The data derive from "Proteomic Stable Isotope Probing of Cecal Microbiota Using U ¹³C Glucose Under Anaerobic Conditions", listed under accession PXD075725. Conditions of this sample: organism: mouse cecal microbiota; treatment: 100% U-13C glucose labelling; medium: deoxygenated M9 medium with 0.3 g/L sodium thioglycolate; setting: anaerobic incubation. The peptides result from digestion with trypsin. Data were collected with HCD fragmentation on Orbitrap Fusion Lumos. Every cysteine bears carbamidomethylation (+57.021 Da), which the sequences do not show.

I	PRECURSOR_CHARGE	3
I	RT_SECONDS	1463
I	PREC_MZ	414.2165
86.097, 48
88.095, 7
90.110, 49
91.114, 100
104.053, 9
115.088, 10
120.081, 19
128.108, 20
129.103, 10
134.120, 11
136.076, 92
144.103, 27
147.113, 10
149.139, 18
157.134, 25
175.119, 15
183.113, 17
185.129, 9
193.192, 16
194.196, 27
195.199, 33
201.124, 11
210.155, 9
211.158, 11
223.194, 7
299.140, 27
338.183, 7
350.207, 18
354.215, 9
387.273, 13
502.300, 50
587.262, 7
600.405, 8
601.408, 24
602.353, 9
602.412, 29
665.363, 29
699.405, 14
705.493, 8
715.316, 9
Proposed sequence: EVIALQDMGHK
Posterior probability: 90%
Molecular formula: C53H89N15O17S | Calculated mass: 1239.6282 Da | Precursor error: -0.4 ppm | Intensity explained: 12% | Bonds covered: 3 of 10 | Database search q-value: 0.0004 | Precursor neutral mass: 1239.628 Da | Order taken from the database: E1-L5, D7-H10
Matched peaks: 86.097: L/I immonium, 104.053: M immonium, 129.103: y_1-H2O, 147.113: y_1, 201.124: a_2, 587.262: y_5, 715.316: y_6